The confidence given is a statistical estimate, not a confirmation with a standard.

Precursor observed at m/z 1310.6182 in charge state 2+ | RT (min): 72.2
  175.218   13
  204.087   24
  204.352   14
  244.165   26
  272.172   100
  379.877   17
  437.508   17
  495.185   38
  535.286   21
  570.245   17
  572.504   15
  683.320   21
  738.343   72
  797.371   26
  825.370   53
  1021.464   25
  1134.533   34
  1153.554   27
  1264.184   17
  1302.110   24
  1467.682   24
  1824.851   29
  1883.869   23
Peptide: FNGGGHINHSIFWTNLSPN[Ammonia-loss]GGGEPK (doubtful)
Neutral mass: 2619.222 Da
Peak annotations:
244.17,y2 +PK
738.34,y8
825.37,y9 +S
1153.55,y12 +TNL
570.25,b6
683.32,b7 +I
797.37,b8 +N
1021.46,b10 +HS
1134.53,b11 +I
1467.68,b13 +FW
1302.11,prec-NH3++
495.19,internal PN[Ammonia-loss]GGGE

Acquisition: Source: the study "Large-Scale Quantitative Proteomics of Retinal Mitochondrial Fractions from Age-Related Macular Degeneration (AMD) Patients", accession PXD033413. In terms of species, the sample is from Homo sapiens. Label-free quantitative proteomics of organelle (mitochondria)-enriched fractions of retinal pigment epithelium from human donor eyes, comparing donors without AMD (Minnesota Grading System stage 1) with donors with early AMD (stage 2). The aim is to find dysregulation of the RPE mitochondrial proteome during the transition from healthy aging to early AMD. Recorded for this sample: material: retinal pigment epithelium, organelle-enriched fraction; clinical group: no AMD (Minnesota Grading System stage 1). Proteins were digested with trypsin. Acquisition instrument: Orbitrap Fusion Lumos.